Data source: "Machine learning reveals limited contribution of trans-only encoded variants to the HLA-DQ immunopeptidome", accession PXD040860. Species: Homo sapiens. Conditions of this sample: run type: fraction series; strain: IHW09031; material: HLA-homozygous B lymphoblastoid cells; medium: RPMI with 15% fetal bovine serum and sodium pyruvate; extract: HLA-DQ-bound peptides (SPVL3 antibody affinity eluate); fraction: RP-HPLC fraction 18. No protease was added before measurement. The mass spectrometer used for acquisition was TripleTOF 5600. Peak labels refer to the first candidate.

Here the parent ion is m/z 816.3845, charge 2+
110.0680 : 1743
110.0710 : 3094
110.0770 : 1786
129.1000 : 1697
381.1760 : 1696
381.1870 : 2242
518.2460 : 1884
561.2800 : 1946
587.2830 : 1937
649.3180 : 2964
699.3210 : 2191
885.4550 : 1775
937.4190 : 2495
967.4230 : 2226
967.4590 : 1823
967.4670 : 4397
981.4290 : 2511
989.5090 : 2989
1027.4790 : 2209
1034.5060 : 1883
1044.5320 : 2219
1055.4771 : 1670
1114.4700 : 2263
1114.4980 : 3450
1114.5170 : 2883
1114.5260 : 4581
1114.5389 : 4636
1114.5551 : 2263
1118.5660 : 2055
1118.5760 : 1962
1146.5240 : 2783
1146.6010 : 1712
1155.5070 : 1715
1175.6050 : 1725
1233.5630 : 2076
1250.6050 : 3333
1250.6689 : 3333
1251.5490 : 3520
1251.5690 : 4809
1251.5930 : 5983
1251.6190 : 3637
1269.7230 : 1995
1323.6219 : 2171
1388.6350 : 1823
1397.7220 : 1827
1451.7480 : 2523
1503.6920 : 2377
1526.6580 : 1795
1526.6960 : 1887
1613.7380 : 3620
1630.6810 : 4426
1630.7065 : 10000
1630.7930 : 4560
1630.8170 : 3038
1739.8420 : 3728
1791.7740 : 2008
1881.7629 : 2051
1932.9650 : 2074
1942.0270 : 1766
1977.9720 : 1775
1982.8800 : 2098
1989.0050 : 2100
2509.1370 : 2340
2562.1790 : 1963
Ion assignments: 967.46 y9, 1114.52 y10 +F, 1251.57 y11 +H, 1388.64 y12 +H, 381.19 b4, 518.25 b5 +H, 1034.51 b10, 561.28 b11^2 +S, 1250.61 b12 +E, 699.32 b13^2 +F, 1526.70 b14 +E, 1233.56 b12-NH3, 110.07 imm. H
Best candidate: SGVHHFARAASEFES
Match confidence: 99%
Other candidates: none in contention
Explained intensity: 19%
Bonds covered: 9 of 14
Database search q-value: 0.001
Taxon: Homo sapiens
Residues the ladder does not order: S1-V3, A7-A10